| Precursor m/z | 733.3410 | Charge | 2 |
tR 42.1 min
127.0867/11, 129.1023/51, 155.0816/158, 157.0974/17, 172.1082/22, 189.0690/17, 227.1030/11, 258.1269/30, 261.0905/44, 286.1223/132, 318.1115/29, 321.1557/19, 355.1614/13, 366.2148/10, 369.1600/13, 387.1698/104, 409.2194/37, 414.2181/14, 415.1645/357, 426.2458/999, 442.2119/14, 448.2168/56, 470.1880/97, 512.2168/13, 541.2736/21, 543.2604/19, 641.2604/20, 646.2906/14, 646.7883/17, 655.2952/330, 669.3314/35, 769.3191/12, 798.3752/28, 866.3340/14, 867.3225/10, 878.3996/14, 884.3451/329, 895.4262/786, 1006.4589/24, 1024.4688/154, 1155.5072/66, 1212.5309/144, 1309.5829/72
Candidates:
1) GVPGMEPEQDPGPR - 0.99
Monoisotopic mass: 1464.6667 Da; Mass error: +0.5 ppm; Intensity explained: 87%; Bond coverage: 9 of 13; Organism: Mus musculus
Fragment matches: 426.2458 (y4) | 895.4262 (y8) | 415.1645 (int(PGME)) | 655.2952 (y12++) | 155.0816 (int(PG)) | 1024.4688 (y9) | 1212.5309 (y11) | 286.1223 (int(PGM)) | 470.1880 (int(PEQD)) | 1309.5829 (y12) | 1155.5072 (y10) | 448.2168 (y8++) | 129.1023 (a2) | 261.0905 (int(ME)) | 409.2194 (y4-NH3) | 669.3314 (y6) | 318.1115 (int(GME)) | 798.3752 (y7) | 1006.4589 (y9-H2O) | 541.2736 (y5) | 641.2604 (int(PGMEPE)) | 646.7883 (y12-NH3++) | 189.0690 (int(GM)) | 157.0974 (b2) | 878.3996 (y8-NH3) | 414.2181 (a5) | 442.2119 (b5) | 646.2906 (y12-H2O++) | 512.2168 (int(PGMEP)) | 355.1614 (int(PEQ)) | 227.1030 (int(EP)) | 127.0867 (int(PG-CO))

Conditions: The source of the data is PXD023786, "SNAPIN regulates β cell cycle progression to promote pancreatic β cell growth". Sample origin: Mus musculus. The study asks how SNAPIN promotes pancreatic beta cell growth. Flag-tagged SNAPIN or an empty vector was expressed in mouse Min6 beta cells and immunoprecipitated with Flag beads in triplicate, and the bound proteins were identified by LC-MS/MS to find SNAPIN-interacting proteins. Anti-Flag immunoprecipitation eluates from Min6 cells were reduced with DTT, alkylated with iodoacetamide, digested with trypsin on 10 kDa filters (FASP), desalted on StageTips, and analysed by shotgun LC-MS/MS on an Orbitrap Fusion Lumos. Sample conditions: strain: Min6; material: pancreatic beta cell line cells; treatment: anti-Flag pull-down; extract: Flag immunoprecipitation eluate. The sample was digested using trypsin. These are HCD spectra acquired on Orbitrap Fusion Lumos.